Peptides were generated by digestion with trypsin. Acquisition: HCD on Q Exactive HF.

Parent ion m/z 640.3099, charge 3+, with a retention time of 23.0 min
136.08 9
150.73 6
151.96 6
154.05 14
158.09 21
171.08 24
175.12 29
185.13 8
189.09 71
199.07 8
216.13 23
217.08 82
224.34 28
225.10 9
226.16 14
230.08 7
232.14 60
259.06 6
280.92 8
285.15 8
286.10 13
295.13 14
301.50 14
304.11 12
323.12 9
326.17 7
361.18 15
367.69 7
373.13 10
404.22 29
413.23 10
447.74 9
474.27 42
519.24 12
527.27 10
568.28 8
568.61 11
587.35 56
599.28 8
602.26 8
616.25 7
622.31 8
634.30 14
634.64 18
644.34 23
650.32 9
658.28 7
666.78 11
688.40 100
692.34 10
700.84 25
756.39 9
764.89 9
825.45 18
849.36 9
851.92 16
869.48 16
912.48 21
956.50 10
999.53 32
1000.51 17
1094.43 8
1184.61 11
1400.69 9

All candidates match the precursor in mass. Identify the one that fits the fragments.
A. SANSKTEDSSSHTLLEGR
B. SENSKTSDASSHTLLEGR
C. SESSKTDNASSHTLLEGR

C
Series b and y, matched ions: 12 for A, 15 for B and 22 for C.

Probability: 0.99
Fragment annotation: 688.40 [y6+], 217.08 [b2+], 189.09 [a2+], 232.14 [y2+], 587.35 [y5+], 474.27 [y4+], 999.53 [y9+], 404.22 [y7-H2O++], 175.12 [y1+], 700.84 [y13++], 216.13 [internal SK], 912.48 [y8+], 158.09 [y1-NH3+], 634.64 [p-NH3+++], 825.45 [y7+], 851.92 [y16++], 361.18 [y3+], 634.30 [p-H2O+++], 286.10 [b3-H2O+], 304.11 [b3+], 519.24 [b5+], 666.78 [b13++], 568.61 [y16+++ M+1], 1184.61 [y11+], 413.23 [y7++], 527.27 [y10-NH3++], 373.13 [b4-H2O+], 692.34 [y13-NH3++], 225.10 [internal SH], 756.39 [y14-NH3++], 650.32 [y12++], 849.36 [b8+], 447.74 [y8-H2O++], 764.89 [y14++], 1400.69 [y13+], 568.28 [y16+++], 199.07 [b2-H2O+], 230.08 [internal DN], 616.25 [b12++], 658.28 [b13-NH3++]